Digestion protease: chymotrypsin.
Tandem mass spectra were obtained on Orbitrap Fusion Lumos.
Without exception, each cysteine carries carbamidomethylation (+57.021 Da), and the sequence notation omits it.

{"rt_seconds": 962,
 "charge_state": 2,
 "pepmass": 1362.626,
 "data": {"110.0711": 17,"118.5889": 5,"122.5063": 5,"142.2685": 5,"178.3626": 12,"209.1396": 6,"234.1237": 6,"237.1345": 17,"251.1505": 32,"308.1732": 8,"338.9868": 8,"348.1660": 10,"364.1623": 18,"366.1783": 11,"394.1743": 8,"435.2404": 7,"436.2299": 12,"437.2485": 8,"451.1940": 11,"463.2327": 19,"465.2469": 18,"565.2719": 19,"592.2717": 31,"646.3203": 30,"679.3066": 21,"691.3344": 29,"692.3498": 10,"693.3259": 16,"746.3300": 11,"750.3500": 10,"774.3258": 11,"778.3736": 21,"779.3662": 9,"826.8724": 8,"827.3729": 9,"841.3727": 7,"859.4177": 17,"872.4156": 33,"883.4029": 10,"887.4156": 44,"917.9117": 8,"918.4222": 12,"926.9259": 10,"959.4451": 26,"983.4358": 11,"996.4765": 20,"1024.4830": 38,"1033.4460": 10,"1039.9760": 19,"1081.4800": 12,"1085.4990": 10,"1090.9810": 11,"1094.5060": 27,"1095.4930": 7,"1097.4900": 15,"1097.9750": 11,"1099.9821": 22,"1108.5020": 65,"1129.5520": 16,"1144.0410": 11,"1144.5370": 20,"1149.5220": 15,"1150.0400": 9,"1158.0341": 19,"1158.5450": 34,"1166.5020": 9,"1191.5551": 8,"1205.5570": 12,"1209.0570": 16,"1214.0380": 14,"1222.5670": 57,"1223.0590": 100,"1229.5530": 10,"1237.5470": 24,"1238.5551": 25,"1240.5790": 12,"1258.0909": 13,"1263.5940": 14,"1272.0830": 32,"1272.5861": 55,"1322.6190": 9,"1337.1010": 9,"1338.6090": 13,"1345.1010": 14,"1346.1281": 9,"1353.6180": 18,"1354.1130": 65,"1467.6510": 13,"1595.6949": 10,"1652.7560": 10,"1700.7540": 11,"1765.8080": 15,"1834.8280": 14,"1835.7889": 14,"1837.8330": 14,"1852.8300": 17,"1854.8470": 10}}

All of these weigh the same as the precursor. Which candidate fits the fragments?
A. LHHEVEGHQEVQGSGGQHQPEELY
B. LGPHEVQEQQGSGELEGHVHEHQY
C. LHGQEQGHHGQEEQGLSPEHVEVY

Candidate C, LHGQEQGHHGQEEQGLSPEHVEVY.

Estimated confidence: very high, 99%
Assignments:
m/z 110.07: imm H
m/z 209.14: HV-CO internal
m/z 237.13: HV internal
m/z 251.15: b2+
m/z 308.17: b3+
m/z 348.17: EHV-H2O internal
m/z 364.16: PEH internal
m/z 366.18: EHV internal
m/z 436.23: b4+
m/z 451.19: SPEH internal
m/z 463.23: PEHV internal
m/z 465.25: HVEV internal
m/z 565.27: b5+
m/z 592.27: PEHVE internal
m/z 646.32: y5+
m/z 693.33: b6+
m/z 750.35: b7+
m/z 826.87: b15++
m/z 827.37: b15++ isotope
m/z 859.42: a8+
m/z 872.42: y7+
m/z 883.40: b16++
m/z 887.42: b8+
m/z 917.91: b17-H2O++
m/z 918.42: b17-NH3++
m/z 926.93: b17++
m/z 959.45: y8+
m/z 996.48: a9+
m/z 1024.48: b9+
m/z 1039.98: b19++
m/z 1081.48: b10+
m/z 1099.98: b20-NH3++
m/z 1108.50: b20++
m/z 1129.55: y10+
m/z 1149.52: b21-NH3++
m/z 1158.03: b21++
m/z 1158.55: b21++ isotope
m/z 1191.56: b11-H2O+
m/z 1209.06: y21++
m/z 1214.04: b22-NH3++
m/z 1222.57: b22++
m/z 1223.06: b22++ isotope
m/z 1237.55: y22++
m/z 1240.58: y11-NH3+
m/z 1263.59: b23-NH3++
m/z 1272.08: b23++
m/z 1272.59: b23++ isotope
m/z 1338.61: b12+
m/z 1353.62: p-H2O++
m/z 1354.11: p-NH3++
m/z 1467.65: b13+
m/z 1595.69: b14+
m/z 1700.75: y15+
m/z 1765.81: b16+
m/z 1834.83: b17-H2O+
m/z 1835.79: b17-NH3+
m/z 1837.83: y16+
m/z 1852.83: b17+